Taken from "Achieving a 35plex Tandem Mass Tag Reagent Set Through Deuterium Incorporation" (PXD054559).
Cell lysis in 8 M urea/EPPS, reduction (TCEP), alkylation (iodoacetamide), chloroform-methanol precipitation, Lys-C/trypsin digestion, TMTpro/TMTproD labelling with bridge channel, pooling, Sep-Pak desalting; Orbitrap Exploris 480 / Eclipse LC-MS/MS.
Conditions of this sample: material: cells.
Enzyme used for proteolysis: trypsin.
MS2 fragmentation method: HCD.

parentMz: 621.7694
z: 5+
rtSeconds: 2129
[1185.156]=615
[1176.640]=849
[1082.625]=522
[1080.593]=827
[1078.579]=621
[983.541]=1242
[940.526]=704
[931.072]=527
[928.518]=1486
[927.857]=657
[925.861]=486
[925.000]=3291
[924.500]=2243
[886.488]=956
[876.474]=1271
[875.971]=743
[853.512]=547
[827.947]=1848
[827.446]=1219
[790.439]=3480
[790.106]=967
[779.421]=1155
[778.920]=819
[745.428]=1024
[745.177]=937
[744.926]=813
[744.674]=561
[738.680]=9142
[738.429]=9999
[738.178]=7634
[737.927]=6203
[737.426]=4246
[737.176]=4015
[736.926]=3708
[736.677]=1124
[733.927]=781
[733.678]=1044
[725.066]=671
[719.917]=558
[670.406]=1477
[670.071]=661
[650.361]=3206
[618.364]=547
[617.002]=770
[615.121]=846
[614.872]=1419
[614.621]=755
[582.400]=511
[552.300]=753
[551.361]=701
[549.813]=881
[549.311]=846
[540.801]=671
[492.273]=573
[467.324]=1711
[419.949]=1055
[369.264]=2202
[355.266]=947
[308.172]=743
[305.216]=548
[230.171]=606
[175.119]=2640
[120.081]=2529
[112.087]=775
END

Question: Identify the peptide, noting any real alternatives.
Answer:
1. [TMTpro]-K[TMTpro]PVPARPPPPTNFPPPRPPPPSR	99%

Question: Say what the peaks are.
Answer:
175.119 → y1
650.361 → y6
549.311 → y10++
778.920 → y14++
827.446 → y15++
875.971 → y16++
924.500 → y17++
790.106 → y22+++
369.264 → b1++
467.324 → b3++
419.949 → b6+++
931.072 → b12++
670.071 → b13+++
886.488 → y8-NH3
983.541 → y9-NH3
492.273 → y9-NH3++
1080.593 → y10-NH3
540.801 → y10-NH3++
618.364 → prec-NH3^5
112.087 → immonium R-NH3
120.081 → immonium F
305.216 → tag ion
549.813 → y10++ 13C
670.406 → b13+++ 13C
779.421 → y14++ 13C
827.947 → y15++ 13C
876.474 → y16++ 13C
925.000 → y17++ 13C

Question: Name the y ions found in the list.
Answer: y1, y6, y10, y14, y15, y16, y17 and y22.